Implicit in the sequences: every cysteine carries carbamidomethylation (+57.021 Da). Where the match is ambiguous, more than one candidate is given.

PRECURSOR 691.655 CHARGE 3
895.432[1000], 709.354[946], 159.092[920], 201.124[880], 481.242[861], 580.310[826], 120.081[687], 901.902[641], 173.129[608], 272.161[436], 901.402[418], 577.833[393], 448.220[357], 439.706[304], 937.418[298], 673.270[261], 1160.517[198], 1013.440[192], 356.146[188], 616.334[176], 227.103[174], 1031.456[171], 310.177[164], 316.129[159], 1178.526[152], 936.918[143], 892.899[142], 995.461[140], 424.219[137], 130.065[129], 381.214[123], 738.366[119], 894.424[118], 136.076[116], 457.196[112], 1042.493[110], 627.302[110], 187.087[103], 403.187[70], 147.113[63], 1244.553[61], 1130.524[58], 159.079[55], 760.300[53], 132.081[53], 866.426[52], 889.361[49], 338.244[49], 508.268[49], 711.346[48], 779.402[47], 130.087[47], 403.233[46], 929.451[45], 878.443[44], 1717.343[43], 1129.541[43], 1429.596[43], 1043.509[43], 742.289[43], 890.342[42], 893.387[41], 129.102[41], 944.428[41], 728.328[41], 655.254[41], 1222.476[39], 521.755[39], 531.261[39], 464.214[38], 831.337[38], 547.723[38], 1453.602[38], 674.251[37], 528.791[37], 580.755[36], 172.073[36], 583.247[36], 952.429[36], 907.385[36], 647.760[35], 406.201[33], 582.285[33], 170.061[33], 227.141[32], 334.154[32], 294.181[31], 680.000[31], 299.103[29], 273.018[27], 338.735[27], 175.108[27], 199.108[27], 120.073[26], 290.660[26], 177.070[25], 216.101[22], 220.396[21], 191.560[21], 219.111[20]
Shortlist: {"SLAPEETTDSFWEVGNYK": 0.99}
Modified residues: none
Backbone bonds with an ion: 13 of 17
From protein: Protein kinase C and casein kinase substrate in neurons protein 1 (PACSIN1, Q9BY11)
Protein positions: 9-26
Organism: Homo sapiens
Measured neutral mass: 2071.943 Da
Order not shown by the fragments: S1-L2, P4-E6
Peak annotations: imm. F (120.081); y1-H2O+ (129.102); y1-NH3+ (130.087); imm. Y (136.076); y1+ (147.113); imm. W (159.092); internal-GN (172.073); a2+ (173.129); internal-PE-CO (199.108); b2+ (201.124); internal-PE (227.103); b3+ (272.161); y5++ (290.660); y2+ (310.177); internal-WE (316.129); internal-FW (334.154); internal-PEE (356.146); y3+ (424.219); y7-NH3++ (439.706); y7++ (448.220); internal-PEET (457.196); y4-NH3+ (464.214); y4+ (481.242); y8++ (521.755); y5+ (580.310); b6+ (627.302); internal-PEETTD (673.270); y6+ (709.354); y7+ (895.432); y15++ (901.402); y15++ isotope (901.902); y16++ (936.918); y16++ isotope (937.418); b9+ (944.428); b10-H2O+ (1013.440); b10+ (1031.456); y8+ (1042.493); y9+ (1129.541); b11-H2O+ (1160.517); b11+ (1178.526); y10+ (1244.553)

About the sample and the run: The biological source of the sample is Homo sapiens. Fragmentation was carried out by HCD.